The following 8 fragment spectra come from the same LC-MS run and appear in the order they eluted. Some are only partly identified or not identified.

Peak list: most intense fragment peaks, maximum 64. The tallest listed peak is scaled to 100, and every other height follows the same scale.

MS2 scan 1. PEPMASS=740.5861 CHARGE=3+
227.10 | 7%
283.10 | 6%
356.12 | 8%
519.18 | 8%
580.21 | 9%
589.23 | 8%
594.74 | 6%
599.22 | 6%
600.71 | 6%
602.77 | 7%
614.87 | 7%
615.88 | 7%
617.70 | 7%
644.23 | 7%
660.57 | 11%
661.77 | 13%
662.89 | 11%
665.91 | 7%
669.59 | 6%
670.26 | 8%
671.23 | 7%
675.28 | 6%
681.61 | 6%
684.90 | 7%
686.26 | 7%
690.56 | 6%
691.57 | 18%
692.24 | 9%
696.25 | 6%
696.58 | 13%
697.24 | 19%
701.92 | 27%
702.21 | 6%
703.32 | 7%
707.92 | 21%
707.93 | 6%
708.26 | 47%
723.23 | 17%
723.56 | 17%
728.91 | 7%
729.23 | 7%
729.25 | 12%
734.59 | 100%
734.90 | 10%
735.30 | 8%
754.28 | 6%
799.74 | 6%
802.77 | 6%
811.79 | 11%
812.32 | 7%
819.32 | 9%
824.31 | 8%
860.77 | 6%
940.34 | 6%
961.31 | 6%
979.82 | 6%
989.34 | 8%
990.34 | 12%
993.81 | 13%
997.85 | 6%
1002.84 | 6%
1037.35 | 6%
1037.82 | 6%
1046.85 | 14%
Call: QNGSNDSDRY[Phospho]S[Phospho]DNEEDSK
Assignment confidence: 0.15
Other possibilities: QNGSNDSDRY[Phospho]SDNEEDS[Phospho]K (0.10); QNGSNDS[Phospho]DRY[Phospho]SDNEEDSK (0.10); QNGSNDS[Phospho]DRYS[Phospho]DNEEDSK (0.05)
Neutral mass: 2218.736 Da
Peak assignments (first sequence): prec-H2O^3+ (734.59), prec-H3PO4^3+ M+1 (708.26), prec-H3PO4^3+ (707.92), b16^2+ (993.81), prec-NH3^3+ (734.90), y16^2+ (989.34), y12^2+ (802.77), y17-H2O^2+ (1037.35), y16-H3PO4^2+ (940.34), b3-NH3 (283.10), y17-NH3^2+ (1037.82)

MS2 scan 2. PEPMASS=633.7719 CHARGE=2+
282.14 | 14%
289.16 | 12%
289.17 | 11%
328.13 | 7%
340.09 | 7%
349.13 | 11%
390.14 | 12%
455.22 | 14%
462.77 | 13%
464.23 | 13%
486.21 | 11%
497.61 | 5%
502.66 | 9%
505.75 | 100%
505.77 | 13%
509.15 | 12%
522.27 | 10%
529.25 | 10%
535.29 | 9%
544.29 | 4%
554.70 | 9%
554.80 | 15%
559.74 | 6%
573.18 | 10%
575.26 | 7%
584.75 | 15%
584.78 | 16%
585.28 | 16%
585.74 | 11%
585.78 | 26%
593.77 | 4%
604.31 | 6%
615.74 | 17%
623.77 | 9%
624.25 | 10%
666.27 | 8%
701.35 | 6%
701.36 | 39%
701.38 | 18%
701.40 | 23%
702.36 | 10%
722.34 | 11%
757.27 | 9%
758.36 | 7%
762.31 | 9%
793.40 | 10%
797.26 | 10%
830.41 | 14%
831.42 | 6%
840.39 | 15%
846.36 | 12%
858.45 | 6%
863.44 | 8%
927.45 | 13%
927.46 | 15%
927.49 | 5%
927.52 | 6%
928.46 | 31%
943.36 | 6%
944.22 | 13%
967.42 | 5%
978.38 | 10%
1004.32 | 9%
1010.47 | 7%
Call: SAT[Phospho]PEPVTDNR
Assignment confidence: 0.90
Other possibilities: S[Phospho]ATPEPVTDNR (0.10)
Modified residues: phosphorylation on T3
Precursor mass error: +0.3 ppm
Intensity explained: 33%
From protein: Regulation of nuclear pre-mRNA domain-containing protein 2 (RPRD2, Q5VT52)
Position in protein: 356-366
Neutral mass: 1265.529 Da
Peak assignments (first sequence): y9-H3PO4^2+ (505.75), y6 (701.36), prec-H3PO4^2+ (584.78), prec-H3PO4^2+ M+1 (585.28), y7 (830.41), y8-H2O^2+ (455.22), y8 (927.45), y8^2+ (464.23), y2 (289.16), b9 (978.38), b7 (762.31), b3 (340.09), y5 (604.31)

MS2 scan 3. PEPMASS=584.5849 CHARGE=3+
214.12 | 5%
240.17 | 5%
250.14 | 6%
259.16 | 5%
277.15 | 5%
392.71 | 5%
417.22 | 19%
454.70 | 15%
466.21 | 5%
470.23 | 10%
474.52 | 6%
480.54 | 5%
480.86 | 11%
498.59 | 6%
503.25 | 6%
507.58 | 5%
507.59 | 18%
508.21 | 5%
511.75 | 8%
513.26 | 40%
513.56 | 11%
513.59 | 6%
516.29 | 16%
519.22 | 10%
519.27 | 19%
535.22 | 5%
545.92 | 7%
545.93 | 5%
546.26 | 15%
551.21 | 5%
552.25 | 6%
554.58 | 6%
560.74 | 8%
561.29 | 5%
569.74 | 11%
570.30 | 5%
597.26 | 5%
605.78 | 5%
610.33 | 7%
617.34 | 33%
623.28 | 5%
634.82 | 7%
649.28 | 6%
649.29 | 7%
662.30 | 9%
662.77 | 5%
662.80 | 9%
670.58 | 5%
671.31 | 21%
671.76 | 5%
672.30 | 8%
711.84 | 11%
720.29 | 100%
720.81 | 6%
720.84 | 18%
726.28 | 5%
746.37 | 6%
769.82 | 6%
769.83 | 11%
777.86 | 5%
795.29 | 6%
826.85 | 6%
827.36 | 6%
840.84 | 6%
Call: TRLS[Phospho]TAS[Phospho]EETVQNR
Assignment confidence: 0.35
Other possibilities: T[Phospho]RLSTAS[Phospho]EETVQNR (0.20); TRLST[Phospho]AS[Phospho]EETVQNR (0.15); T[Phospho]RLS[Phospho]TASEETVQNR (0.10)
Neutral mass: 1750.733 Da
Peak assignments (first sequence): y5 (617.34), y3 (417.22), y4 (516.29), b8-H3PO4^2+ (454.70), b10-H3PO4^2+ (569.74), b9-H3PO4^2+ (519.22), y6 (746.37), y4-NH3^2+ (250.14)

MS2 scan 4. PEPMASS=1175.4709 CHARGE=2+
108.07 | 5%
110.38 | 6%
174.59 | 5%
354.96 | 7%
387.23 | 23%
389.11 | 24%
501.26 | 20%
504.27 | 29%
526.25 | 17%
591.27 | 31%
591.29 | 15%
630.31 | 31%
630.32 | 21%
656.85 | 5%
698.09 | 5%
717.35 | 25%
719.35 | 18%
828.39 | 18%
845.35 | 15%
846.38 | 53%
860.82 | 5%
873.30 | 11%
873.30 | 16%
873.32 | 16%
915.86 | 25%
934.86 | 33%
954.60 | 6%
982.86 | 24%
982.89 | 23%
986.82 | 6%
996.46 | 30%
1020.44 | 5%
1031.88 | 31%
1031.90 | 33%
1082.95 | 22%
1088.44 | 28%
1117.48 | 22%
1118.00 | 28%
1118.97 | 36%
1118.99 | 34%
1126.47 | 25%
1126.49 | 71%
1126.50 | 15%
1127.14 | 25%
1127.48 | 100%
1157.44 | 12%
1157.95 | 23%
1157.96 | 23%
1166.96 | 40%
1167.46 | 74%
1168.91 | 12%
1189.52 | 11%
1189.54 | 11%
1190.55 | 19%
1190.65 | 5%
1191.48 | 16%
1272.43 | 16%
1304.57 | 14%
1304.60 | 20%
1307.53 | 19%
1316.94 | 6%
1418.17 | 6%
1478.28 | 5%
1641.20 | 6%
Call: SSLVNESETNQNSSS[Phospho]DSEAER
Assignment confidence: 0.80
Other possibilities: SSLVNESETNQNSS[Phospho]SDSEAER (0.05); SSLVNESETNQNS[Phospho]SSDSEAER (0.05)
From protein: Transcription factor 7-like 2 (TCF7L2, Q9NQB0)
Position in protein: 46-66
Neutral mass: 2348.927 Da
Peak assignments (first sequence): prec-NH3^2+ M+1 (1167.46), prec-H3PO4^2+ (1126.49), b8 (846.38), prec-NH3^2+ (1166.96), y18^2+ (1031.90), y5 (591.27), b6 (630.31), y19^2+ (1088.44), b7 (717.35), b4 (387.23), y18-H3PO4^2+ (982.89), y20-H3PO4^2+ (1082.95), b5 (501.26), y11-H3PO4 (1191.48), y11-NH3 (1272.43), y7 (873.30), b11 (1189.54), y15^2+ (860.82)

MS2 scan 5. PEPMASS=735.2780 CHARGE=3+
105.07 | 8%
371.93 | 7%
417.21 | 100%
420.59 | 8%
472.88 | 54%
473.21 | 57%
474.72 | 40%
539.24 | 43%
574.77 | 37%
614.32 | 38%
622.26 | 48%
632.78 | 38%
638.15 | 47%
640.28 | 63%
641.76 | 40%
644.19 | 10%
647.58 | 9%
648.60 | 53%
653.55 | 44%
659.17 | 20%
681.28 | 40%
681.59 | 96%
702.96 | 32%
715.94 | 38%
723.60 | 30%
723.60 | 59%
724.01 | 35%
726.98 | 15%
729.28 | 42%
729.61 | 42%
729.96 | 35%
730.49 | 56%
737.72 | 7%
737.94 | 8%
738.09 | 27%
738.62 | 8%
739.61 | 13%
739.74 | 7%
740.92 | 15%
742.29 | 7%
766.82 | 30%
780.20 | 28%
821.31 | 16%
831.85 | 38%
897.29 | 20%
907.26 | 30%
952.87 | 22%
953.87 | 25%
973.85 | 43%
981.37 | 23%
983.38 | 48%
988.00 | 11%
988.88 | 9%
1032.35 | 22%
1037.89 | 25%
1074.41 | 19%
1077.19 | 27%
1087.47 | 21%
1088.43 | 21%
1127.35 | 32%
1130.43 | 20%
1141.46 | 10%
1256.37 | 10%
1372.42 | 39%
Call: [Acetyl]-SNGY[Phospho]EDHMAEDC[Carbamidomethyl]RGDIGR
Assignment confidence: 0.85
Other possibilities: none close
Modified residues: acetylation on the N-terminus, phosphorylation on Y4 and carbamidomethylation on C12
Precursor mass error: +1.2 ppm
Intensity explained: 23%
From protein: ELAV-like protein 1 (ELAVL1, Q15717)
Position in protein: 2-19
Neutral mass: 2202.812 Da
Peak assignments: y7^2+ (417.21), y11^2+ (640.28), y9^2+ (539.24), prec-H2O^3+ (729.28), prec-NH3^3+ (729.61), y8^2+ (474.72), y10^2+ (574.77), b9 (1127.35), b7-H2O (907.26), y17^2+ (1037.89)

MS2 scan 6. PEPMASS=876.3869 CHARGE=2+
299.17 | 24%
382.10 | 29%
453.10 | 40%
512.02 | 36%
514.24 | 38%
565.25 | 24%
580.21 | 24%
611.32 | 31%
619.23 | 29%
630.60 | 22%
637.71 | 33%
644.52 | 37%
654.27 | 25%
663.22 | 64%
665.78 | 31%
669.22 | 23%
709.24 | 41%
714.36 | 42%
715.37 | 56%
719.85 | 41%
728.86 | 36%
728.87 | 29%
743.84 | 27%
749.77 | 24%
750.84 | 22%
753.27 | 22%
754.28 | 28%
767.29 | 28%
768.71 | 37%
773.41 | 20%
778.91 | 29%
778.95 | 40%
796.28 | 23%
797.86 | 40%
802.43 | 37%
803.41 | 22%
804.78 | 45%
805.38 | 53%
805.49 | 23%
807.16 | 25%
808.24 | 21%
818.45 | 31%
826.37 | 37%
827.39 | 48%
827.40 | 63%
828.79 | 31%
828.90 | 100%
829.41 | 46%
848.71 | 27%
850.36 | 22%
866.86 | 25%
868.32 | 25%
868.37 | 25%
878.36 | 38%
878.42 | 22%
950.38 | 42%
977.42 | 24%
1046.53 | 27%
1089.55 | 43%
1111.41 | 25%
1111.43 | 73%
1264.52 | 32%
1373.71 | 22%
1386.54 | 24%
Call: KTS[Phospho]S[Phospho]VSSISQVSPER
Assignment confidence: 0.55
Other possibilities: KT[Phospho]SS[Phospho]VSSISQVSPER (0.20); KT[Phospho]S[Phospho]SVSSISQVSPER (0.10)
From protein: Phosphatidylinositol 4-kinase alpha (PI4KA, P42356)
Position in protein: 254-268
Neutral mass: 1750.759 Da
Peak assignments (first sequence): b5 (663.22), y6 (715.37), prec-H3PO4^2+ (827.39), y10 (1089.55), b8 (950.38), b11 (1264.52), b5-H3PO4 (565.25), b3-H3PO4 (299.17)

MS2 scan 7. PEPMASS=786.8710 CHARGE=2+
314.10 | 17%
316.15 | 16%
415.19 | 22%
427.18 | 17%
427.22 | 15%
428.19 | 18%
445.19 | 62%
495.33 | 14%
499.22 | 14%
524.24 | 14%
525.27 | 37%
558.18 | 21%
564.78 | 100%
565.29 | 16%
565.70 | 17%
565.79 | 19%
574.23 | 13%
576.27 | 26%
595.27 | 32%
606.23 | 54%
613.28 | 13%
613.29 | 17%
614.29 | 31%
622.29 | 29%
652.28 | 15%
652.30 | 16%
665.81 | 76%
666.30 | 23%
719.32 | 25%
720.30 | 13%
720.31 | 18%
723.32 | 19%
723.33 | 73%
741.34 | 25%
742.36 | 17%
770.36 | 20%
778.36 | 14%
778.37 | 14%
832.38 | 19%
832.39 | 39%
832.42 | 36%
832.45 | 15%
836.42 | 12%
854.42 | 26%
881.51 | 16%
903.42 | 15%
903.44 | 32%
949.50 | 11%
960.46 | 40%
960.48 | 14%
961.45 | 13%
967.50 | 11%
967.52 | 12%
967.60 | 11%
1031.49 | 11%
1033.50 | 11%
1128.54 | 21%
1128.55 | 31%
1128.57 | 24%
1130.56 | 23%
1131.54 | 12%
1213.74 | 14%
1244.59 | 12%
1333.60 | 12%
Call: ELSDPAGAIIY[Phospho]TSR
Assignment confidence: 0.99
Other possibilities: none close
Modified residues: phosphorylation on Y11
Precursor mass error: +2.7 ppm
Intensity explained: 53%
From protein: Phosphoribosylformylglycinamidine synthase (PFAS, O15067)
Position in protein: 528-541
Neutral mass: 1571.727 Da
Peak assignments: y10^2+ (564.78), y12^2+ (665.81), b8-H2O (723.33), b4 (445.19), y4 (606.23), y8 (960.46), y6 (832.39), b6-H2O (595.27), y7 (903.44), y10 (1128.55), y11^2+ (622.29), b9 (854.42), y5 (719.32), b8 (741.34), b4-H2O (427.18), y11-H2O^2+ (613.29), int(LSD) (316.15), b7-H2O (652.30), b5-H2O (524.24), prec-NH3^2+ (778.36), b6 (613.28), b9-H2O (836.42), y9 (1031.49), b10 (967.50), b10-H2O (949.50)

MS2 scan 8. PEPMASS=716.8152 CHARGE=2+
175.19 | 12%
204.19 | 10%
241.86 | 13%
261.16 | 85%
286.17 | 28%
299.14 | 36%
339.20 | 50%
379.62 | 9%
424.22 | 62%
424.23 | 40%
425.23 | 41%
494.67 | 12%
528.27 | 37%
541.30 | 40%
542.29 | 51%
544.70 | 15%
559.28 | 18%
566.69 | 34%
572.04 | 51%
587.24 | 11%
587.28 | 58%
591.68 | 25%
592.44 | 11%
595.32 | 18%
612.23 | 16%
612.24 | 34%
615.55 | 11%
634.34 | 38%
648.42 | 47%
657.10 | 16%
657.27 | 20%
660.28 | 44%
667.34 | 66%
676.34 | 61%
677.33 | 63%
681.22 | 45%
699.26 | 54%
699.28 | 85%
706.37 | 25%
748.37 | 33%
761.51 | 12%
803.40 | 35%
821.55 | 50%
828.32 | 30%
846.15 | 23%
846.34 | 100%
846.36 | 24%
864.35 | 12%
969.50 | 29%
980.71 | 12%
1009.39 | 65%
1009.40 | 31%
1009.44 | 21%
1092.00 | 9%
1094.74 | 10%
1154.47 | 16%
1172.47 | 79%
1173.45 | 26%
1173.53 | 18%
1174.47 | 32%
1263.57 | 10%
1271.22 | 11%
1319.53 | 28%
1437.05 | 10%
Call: IFYYFSNSPS[Phospho]K
Assignment confidence: 0.75
Other possibilities: IFYYFSNS[Phospho]PSK (0.25)
From protein: Retinoblastoma-like protein 2 (RBL2, Q08999)
Position in protein: 1073-1083
Neutral mass: 1431.616 Da
Peak assignments (first sequence): y7 (846.34), b2 (261.16), y6 (699.28), y9 (1172.47), b3 (424.22), b4 (587.28), y10^2+ (660.28), y5 (612.24), y7-H3PO4 (748.37), y8 (1009.40), y7-H2O (828.32), y10 (1319.53), y9-H2O (1154.47)

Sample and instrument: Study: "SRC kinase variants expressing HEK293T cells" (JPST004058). The material is from Homo sapiens. Sample details: strain: HEK293T; material: cell lysate; extract: TiO2 phosphopeptide enrichment. The peptides result from digestion with trypsin.